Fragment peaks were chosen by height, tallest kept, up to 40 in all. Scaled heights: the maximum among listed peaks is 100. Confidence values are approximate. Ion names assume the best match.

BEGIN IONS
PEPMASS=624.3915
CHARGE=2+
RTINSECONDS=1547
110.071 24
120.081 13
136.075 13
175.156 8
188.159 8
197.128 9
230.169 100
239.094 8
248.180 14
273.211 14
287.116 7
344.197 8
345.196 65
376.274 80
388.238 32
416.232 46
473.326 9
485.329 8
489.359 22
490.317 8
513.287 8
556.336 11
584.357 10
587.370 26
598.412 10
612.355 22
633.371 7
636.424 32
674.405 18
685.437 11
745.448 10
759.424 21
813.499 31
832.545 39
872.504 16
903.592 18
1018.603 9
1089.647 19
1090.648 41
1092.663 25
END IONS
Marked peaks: 376.274 -> y1, 489.359 -> y2, 636.424 -> y3, 832.545 -> y5, 903.592 -> y6, 345.196 -> b1, 416.232 -> b2, 513.287 -> b3, 612.355 -> b4, 759.424 -> b5, 872.504 -> b6, 388.238 -> a2, 584.357 -> a4, 197.128 -> int PV, 344.197 -> int PVF, 120.081 -> immonium F, 230.169 -> whole tag
Peptide: (tmt)-DAPVFLK(tmt)
Assignment confidence: 99%
Elemental formula: C54[13C]8H100N10[15N]2O14
Theoretical neutral mass: 1246.7691 Da
Precursor error: -0.5 ppm
Bond coverage: 6 of 6
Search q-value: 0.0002
Taxon: Gallus gallus
Observed mass: 1246.768 Da
Stretches of unproven order: none

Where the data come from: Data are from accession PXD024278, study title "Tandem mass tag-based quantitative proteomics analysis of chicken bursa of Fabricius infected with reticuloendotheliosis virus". The sample was taken from Gallus gallus. The protease used was trypsin. MS2 spectra: HCD, acquired on Q Exactive Plus.